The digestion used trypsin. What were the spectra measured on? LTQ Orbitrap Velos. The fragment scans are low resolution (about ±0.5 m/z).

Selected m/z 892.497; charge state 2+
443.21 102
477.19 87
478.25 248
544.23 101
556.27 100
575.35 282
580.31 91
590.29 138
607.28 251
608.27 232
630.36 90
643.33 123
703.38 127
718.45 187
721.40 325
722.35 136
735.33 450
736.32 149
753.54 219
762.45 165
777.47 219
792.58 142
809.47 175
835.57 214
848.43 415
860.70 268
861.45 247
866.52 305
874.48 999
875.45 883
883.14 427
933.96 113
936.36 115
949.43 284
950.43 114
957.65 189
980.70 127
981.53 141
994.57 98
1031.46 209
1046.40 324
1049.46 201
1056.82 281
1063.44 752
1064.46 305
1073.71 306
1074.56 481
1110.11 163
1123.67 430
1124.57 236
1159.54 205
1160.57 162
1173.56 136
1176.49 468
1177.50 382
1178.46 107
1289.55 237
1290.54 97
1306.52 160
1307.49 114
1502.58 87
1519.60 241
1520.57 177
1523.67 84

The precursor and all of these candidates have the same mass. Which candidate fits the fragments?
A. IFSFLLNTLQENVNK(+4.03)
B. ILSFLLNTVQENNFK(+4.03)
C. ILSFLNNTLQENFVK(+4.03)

A, namely IFSFLLNTLQENVNK(+4.03).

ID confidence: 99%
Assigned peaks: 477.19 b4-H2O+ | 478.25 y4+ | 590.29 b5-H2O+ | 607.28 y5+ | 608.27 b5+ | 703.38 b6-H2O+ | 721.40 b6+ | 722.35 b6+ isotope | 735.33 y6+ | 736.32 y6+ isotope | 762.45 y13++ | 848.43 y7+ | 883.14 parent-H2O++ | 936.36 b8+ | 949.43 y8+ | 950.43 y8+ isotope | 1031.46 b9-H2O+ | 1049.46 b9+ | 1063.44 y9+ | 1064.46 y9+ isotope | 1159.54 b10-H2O+ or y10-NH3+ | 1176.49 y10+ | 1289.55 y11+ or b11-NH3+ | 1306.52 b11+ | 1307.49 b11+ isotope | 1519.60 b13+ | 1520.57 b13+ isotope | 1523.67 y13+